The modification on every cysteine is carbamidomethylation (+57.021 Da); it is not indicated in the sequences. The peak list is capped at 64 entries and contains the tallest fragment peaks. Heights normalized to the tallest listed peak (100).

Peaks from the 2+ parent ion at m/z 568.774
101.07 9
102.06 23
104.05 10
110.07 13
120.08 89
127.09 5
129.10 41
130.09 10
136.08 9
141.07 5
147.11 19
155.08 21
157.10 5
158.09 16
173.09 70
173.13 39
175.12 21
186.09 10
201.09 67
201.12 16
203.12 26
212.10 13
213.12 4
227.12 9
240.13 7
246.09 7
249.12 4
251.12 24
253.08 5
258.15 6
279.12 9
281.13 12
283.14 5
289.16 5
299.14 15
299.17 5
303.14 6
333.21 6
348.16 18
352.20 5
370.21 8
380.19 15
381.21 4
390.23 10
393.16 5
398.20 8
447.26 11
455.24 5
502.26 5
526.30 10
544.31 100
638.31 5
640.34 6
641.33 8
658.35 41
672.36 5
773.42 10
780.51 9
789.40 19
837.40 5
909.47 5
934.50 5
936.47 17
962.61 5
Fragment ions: 102.06: E immonium | 104.05: M immonium | 120.08: F immonium | 127.09: internal PG-CO | 129.10: y1-H2O | 130.09: y1-NH3 | 147.11: y1 | 155.08: internal PG | 173.09: a2 | 201.09: b2 | 212.10: internal NP | 246.09: internal MN | 251.12: internal FM-CO | 279.12: internal FM | 299.14: internal PGGS | 333.21: y3 | 348.16: b3 | 390.23: y4 | 393.16: internal FMN | 398.20: internal PGGSV | 447.26: y5 | 526.30: y6-H2O | 544.31: y6 | 640.34: y7-H2O | 641.33: y7-NH3 | 658.35: y7 | 789.40: y8 | 936.47: y9
Peptide matches:
1) AEFMNPGGSVK	0.99
Mods: none | Theoretical neutral mass: 1135.5332 Da | Intensity explained: 68% | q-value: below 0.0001 | Protein match: Cysteine synthase 1 (cys-17, Q7RYW6) | Protein's organism: Neurospora crassa

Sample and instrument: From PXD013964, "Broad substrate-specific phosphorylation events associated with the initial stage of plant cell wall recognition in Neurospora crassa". The sample was taken from Neurospora crassa. Protein digestion was performed with trypsin. MS instrument: Q Exactive.